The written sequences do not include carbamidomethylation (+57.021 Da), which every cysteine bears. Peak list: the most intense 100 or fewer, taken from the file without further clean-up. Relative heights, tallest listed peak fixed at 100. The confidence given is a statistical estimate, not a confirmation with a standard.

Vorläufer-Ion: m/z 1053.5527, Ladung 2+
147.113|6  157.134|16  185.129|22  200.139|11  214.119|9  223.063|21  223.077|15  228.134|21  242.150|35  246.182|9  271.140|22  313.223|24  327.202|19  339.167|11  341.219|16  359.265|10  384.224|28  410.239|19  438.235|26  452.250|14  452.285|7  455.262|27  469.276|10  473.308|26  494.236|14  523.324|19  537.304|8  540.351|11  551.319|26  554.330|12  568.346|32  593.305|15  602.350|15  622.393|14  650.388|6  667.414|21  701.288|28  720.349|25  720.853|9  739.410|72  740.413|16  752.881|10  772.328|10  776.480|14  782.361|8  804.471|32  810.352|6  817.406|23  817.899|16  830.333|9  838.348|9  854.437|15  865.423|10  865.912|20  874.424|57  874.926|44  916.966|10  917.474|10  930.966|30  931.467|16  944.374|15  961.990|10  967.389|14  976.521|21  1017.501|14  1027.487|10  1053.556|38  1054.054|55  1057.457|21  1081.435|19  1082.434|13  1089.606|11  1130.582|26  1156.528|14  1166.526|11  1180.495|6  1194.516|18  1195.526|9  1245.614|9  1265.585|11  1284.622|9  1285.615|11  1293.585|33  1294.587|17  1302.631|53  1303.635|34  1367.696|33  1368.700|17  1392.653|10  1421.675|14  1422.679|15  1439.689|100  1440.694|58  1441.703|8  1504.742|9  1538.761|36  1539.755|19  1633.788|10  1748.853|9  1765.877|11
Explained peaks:
m/z 147.113: y1
m/z 157.134: a2
m/z 185.129: b2
m/z 200.139: internal-NL-CO
m/z 214.119: internal-VN
m/z 228.134: internal-NL
m/z 242.150: b3
m/z 246.182: y2
m/z 271.140: internal-GVN
m/z 313.223: a4
m/z 327.202: internal-VNL
m/z 341.219: b4
m/z 359.265: y3
m/z 384.224: internal-LGVN
m/z 438.235: b5-NH3
m/z 455.262: b5
m/z 473.308: y4
m/z 494.236: internal-HENL
m/z 540.351: a6
m/z 551.319: b6-NH3
m/z 568.346: b6
m/z 602.350: y5
m/z 650.388: b7-NH3
m/z 667.414: b7
m/z 720.349: y12++
m/z 720.853: y12++ isotope
m/z 739.410: y6
m/z 740.413: y6 isotope
m/z 752.881: b14++
m/z 776.480: a8
m/z 804.471: b8
m/z 817.406: b15++
m/z 854.437: y7
m/z 865.423: b16-H2O++
m/z 865.912: b16-NH3++
m/z 874.424: b16++
m/z 874.926: b16++ isotope
m/z 930.966: b17++
m/z 931.467: b17++ isotope
m/z 976.521: b10
m/z 1017.501: y8
m/z 1053.556: precursor++
m/z 1054.054: precursor++ isotope
m/z 1089.606: b11
m/z 1130.582: y9
m/z 1245.614: y10
m/z 1284.622: y11-H2O
m/z 1285.615: y11-NH3
m/z 1302.631: y11
m/z 1303.635: y11 isotope
m/z 1367.696: b13
m/z 1368.700: b13 isotope
m/z 1421.675: y12-H2O
m/z 1422.679: y12-H2O isotope
m/z 1439.689: y12
m/z 1440.694: y12 isotope
m/z 1441.703: y12 2nd isotope
m/z 1504.742: b14
m/z 1538.761: y13
m/z 1539.755: y13 isotope
m/z 1633.788: b15
m/z 1748.853: y15-NH3
m/z 1765.877: y15
Proposed peptide: ALGVNLVHGDLYDHENLVK, firm
Modifications: none | Formula: C94H148N26O29 | Monoisotopic mass: 2105.0906 Da | Error: +0.1 ppm | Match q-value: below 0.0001 | Source protein: Isoflavone reductase isogeny (KK1_019201, A0A151TC16) | Position in protein: 54-72 | Organism: Cajanus cajan | Neutral mass: 2105.091 Da | Order not fixed by the main ion series: A1-L2

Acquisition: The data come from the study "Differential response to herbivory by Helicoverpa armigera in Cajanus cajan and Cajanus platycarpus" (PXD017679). The sample comes from Cajanus cajan. Sample conditions: material: leaf. The digesting enzyme was trypsin. The mass spectrometer was Q Exactive HF.